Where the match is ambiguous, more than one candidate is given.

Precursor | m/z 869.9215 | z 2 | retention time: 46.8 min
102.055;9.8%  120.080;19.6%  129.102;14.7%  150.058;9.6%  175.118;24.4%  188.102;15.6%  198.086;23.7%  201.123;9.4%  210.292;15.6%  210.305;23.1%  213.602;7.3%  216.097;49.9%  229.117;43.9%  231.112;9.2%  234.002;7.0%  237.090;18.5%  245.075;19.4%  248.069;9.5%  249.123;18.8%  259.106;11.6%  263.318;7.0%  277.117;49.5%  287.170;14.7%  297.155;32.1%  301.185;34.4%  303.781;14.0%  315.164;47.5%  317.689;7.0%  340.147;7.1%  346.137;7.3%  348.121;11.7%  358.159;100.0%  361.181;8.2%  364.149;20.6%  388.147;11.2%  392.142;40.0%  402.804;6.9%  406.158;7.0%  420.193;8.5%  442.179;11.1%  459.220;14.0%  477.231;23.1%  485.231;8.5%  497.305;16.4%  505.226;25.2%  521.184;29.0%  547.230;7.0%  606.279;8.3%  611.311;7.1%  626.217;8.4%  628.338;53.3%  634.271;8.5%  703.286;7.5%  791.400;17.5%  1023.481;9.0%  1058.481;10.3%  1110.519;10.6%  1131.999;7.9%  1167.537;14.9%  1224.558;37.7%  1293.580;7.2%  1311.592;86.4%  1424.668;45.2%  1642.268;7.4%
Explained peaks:
175.118,y1+
361.181,y3+
628.338,y6+
791.400,y7+
1023.481,y9+
1110.519,y10+
1167.537,y11+
1224.558,y12+
1311.592,y13+
1424.668,y14+
216.097,b2+
315.164,b3+
1293.580,y13-H2O+
198.086,b2-H2O+
297.155,b3-H2O+
611.311,b7-H2O+
188.102,a2+
287.170,a3+
Matches:
  NTVLSGGSTMYPGIADR (99%)
Molecular formula: C73H119N21O26S | Calculated mass: 1737.8356 Da | Mass error: -4.1 ppm | Bonds covered: 11 of 16 | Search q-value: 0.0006 | Observed mass: 1737.828 Da | Peptide ends: one end was not made by the enzyme

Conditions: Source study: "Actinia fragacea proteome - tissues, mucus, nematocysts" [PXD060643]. Biological source: Actinia fragacea. Recorded for this sample: extract: SDT buffer protein extract, trypsin digest. For digestion, trypsin was used. Acquisition: HCD on Q Exactive HF.